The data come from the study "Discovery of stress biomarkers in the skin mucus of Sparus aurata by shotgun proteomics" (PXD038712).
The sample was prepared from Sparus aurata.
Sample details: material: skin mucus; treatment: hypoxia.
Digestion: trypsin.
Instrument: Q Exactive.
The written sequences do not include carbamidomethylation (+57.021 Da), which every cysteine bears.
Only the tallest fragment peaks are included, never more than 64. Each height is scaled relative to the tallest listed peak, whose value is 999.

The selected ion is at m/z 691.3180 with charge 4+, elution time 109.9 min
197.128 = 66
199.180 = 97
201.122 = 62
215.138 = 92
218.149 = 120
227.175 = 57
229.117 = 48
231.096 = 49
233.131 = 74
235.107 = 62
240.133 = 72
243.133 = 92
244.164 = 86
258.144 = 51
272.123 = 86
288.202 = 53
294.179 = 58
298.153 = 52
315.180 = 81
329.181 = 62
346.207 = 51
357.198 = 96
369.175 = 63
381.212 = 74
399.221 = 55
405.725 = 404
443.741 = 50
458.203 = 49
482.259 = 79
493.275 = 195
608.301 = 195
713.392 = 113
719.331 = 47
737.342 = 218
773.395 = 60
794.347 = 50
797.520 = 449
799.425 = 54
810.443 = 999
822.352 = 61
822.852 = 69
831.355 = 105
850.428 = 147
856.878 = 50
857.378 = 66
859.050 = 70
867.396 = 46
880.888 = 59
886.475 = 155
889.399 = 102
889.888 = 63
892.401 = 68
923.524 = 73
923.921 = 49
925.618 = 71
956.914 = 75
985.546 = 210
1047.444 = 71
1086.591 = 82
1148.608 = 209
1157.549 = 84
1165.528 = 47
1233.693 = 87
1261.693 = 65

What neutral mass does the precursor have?
It is 2761.243 Da, since (m/z − 1.00728) × 4 gives that value.

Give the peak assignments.
218.149 -> y2 | 346.207 -> y3 | 493.275 -> y4 | 608.301 -> y5 | 737.342 -> y6 | 369.175 -> y6^2 | 850.428 -> y7 | 1165.528 -> y10 | 856.878 -> b14^2 | 892.401 -> b15^2 | 956.914 -> b16^2 | 201.122 -> y2-17 | 329.181 -> y3-17 | 719.331 -> y6-18 | 857.378 -> b14^2 M+1

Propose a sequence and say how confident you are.
1. AVEEKIEWMESHQDAELEDFQAK	high, 99%
Probably mixed in: EYRQPVLVYIPPQAELR, 3+, precursor 691.05. Ions: 288.202 -> y2 | 713.392 -> y6 | 773.395 -> b6 | 810.443 -> y7 | 886.475 -> b7 | 923.524 -> y8 | 985.546 -> b8 | 1086.591 -> y9 | 1148.608 -> b9 | 1261.693 -> b10